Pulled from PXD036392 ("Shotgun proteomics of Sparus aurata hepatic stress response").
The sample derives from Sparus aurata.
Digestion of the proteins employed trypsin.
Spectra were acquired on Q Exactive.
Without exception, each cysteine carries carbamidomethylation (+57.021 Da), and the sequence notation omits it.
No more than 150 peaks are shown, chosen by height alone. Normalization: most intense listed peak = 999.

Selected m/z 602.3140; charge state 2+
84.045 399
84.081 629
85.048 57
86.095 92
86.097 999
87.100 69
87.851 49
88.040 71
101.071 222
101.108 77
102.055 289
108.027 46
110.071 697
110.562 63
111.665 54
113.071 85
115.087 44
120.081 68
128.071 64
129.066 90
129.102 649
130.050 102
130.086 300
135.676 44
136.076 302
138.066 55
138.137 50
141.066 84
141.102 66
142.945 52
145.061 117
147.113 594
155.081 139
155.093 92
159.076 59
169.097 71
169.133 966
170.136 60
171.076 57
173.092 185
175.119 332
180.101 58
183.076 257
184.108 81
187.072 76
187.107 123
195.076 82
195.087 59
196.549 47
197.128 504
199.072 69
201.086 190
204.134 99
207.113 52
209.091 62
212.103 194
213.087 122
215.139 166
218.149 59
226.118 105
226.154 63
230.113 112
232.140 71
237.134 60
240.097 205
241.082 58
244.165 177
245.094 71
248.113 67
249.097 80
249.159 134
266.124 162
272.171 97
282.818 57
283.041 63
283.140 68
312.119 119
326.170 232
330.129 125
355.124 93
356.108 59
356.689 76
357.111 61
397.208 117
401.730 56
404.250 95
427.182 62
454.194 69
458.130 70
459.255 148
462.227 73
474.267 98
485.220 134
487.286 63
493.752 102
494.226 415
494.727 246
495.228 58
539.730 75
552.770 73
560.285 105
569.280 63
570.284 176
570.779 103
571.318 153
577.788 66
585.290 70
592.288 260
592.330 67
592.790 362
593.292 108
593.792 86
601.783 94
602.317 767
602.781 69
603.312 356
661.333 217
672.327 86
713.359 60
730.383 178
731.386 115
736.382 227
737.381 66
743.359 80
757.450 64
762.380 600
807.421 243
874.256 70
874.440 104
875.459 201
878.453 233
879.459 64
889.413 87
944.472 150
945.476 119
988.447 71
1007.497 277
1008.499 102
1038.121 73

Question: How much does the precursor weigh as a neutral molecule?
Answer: 1202.613 Da, obtained as 2 × (m/z − 1.00728).

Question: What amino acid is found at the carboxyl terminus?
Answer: Lysine, K.

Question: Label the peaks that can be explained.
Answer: 147.113 is y(1) +K, 404.250 is y(4) +GSI, 592.330 is y(6) +ST, 736.382 is y(8) +GS, 807.421 is y(9) +A, 878.453 is y(10) +A, 1007.497 is y(11) +E, 197.128 is b(2) +PV, 326.170 is b(3) +E, 397.208 is b(4) +A, 129.102 is y(1)-18, 130.086 is y(1)-17, 487.286 is y(5)-18, 169.133 is a(2), 602.317 is p^2, 84.045 is imm E-18, 84.081 is imm K-17, 86.097 is imm L/I, 101.108 is imm K, 102.055 is imm E, 85.048 is imm E-18+i, 87.100 is imm L/I+i, 170.136 is a(2)+i, 737.381 is y(8)+i, 879.459 is y(10)+i, 1008.499 is y(11)+i

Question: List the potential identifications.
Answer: PVEAAGSSTGSIK (99%)

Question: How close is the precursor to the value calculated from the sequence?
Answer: m/z calculated: 602.3144. Resulting error: -0.7 ppm.

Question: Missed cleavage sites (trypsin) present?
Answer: There are none.

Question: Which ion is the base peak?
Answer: The m/z 86.097 peak is imm L/I, meaning the immonium ion of leucine or isoleucine.

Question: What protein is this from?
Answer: Cortactin (CTTN, A0A671XRS5), residues 350 to 362.